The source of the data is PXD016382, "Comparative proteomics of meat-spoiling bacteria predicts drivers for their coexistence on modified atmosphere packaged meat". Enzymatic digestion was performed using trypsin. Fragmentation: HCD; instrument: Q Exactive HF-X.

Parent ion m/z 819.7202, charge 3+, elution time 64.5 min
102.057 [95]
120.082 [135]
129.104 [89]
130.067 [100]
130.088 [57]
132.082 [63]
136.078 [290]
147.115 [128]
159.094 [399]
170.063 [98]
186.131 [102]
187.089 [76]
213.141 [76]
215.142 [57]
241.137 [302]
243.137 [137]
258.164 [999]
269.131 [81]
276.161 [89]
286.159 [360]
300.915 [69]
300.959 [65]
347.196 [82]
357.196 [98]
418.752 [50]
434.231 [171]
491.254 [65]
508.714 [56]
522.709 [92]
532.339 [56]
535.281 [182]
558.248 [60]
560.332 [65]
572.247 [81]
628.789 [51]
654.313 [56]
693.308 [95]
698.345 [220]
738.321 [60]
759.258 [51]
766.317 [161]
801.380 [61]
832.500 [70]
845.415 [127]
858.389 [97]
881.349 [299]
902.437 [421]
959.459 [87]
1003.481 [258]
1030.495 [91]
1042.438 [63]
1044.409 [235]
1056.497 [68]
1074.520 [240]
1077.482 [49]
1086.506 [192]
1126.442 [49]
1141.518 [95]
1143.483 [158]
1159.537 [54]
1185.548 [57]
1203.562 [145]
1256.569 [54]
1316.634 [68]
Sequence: WVANDGVDYVLEATGFYTSAEK with a sodium ion in place of a proton (+21.982 Da); the site is not settled
Posterior probability: 90%
Precursor neutral mass: 2456.139 Da
Fragment matches: y1 (147.115), y2 (276.161), y3 (347.196), y4 (434.231), y5 (535.281), y6 (698.345), y7 (845.415), y8 (902.437), y9 (1003.481), y10 (1074.520), y11 (1203.562), y12 (1316.634), y15 2+ (858.389), y20 2+ (1086.506), b2 (286.159), b3 (357.196), b9 (1042.438), b10 (1141.518), y1-H2O (129.104), y1-NH3 (130.088), y2-NH3 2+ (130.067), y10-H2O (1056.497), y11-H2O (1185.548), y20-H2O 2+ (1077.482), a2 (258.164), internal LE-CO (215.142), internal LE (243.137), imm E (102.057), imm F (120.082), imm Y (136.078), imm W (159.094)